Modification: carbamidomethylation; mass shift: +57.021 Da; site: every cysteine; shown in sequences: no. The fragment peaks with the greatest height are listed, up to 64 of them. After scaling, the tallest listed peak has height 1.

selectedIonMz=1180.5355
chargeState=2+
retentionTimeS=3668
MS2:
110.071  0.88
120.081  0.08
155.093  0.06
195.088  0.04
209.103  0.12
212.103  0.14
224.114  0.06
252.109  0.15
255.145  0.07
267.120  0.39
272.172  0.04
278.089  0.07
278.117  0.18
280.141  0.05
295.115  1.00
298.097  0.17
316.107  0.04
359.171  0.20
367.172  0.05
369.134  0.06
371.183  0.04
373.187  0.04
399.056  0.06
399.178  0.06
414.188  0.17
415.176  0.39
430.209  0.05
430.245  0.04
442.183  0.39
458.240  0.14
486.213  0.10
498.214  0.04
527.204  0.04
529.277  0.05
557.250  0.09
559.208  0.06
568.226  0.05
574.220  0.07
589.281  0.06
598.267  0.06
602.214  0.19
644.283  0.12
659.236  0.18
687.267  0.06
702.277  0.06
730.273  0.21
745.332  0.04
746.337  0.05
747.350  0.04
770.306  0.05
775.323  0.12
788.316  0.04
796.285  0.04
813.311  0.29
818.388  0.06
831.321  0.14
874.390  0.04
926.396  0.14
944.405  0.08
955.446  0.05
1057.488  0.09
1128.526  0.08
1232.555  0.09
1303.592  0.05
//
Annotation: 278.117: y2 +CV | 415.176: y3 +H | 486.213: y4 +A | 557.250: y5 +A | 644.283: y6 +S | 775.323: y7 +M | 874.390: y8 +V | 1232.555: y11 +PNF | 1303.592: y12 +A | 295.115: b3 +(+43.01)-GGH | 442.183: b4 +F | 602.214: b5 +C | 659.236: b6 +G | 730.273: b7 +A | 831.321: b8 +T | 944.405: b9 +L | 1057.488: b10 +I | 1128.526: b11 +A | 813.311: b8-H2O | 926.396: b9-H2O | 267.120: a3 | 414.188: a4 | 574.220: a5 | 702.277: a7 | 195.088: int GH | 209.103: int AH | 212.103: int PN | 280.141: int AAH | 298.097: int HC | 359.171: int PNF | 367.172: int SAAH | 369.134: int AHC | 430.209: int APNF | 458.240: int PNFV | 589.281: int PNFVM | 110.071: imm(H) | 120.081: imm(F)
Interpretation: (+43.01)-GGHFCGATLIAPNFVMSAAHCV
ID confidence: 0.99
PTMs: carbamylation on the N-terminus
Elemental formula: C102H154N30O29S3
Calculated mass: 2359.0660 Da
Share of listed intensity explained: 82%
Source protein: Neutrophil elastase (ELANE, P08246)
Position in protein: 51-72
Species: Homo sapiens
Measured neutral mass: 2359.056 Da
Order taken from the database: G1-H3, P12-F14, C21-V22

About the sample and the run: The sample analysed here came from Homo sapiens. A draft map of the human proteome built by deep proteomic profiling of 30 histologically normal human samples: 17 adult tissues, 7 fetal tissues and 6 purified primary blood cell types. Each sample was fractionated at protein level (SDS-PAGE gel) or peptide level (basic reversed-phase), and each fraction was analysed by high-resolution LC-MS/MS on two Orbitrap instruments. Experimental condition: clinical group: histologically normal; time: adult; material: monocytes; extract: basic reversed-phase peptide fractionation; method: basic reversed-phase fractionation, LTQ Orbitrap Velos; fraction: 02. Fragmentation method: HCD.